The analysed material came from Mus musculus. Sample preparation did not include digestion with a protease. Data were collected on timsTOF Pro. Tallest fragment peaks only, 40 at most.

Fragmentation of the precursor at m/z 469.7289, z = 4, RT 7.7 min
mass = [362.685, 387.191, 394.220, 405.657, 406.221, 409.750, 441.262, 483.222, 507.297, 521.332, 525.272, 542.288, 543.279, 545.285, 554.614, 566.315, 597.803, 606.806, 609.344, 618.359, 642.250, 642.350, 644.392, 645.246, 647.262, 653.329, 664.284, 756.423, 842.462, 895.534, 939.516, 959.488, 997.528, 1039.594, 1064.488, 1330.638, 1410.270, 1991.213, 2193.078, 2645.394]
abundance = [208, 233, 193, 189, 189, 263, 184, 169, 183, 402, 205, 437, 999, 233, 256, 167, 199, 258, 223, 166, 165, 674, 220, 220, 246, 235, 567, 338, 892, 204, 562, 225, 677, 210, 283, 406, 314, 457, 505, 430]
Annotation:
406.221,y3 +RKC
543.279,y4 +H
642.350,y5 +V
842.462,y7 +SI
939.516,y8 +P
542.288,y10++ +SG
606.806,y11++ +E
664.284,b5
525.272,y4-H2O
597.803,y11-H2O++
647.262,b5-NH3
521.332,int VHRK
Proposed sequence: KQEYDESGPSIVHRKC
Estimated confidence: fairly confident
Modifications: none | Chemical formula: C79H126N24O27S | Mass error: -4.3 ppm | Explained intensity: 43% | Cleavages seen: 7 of 15 | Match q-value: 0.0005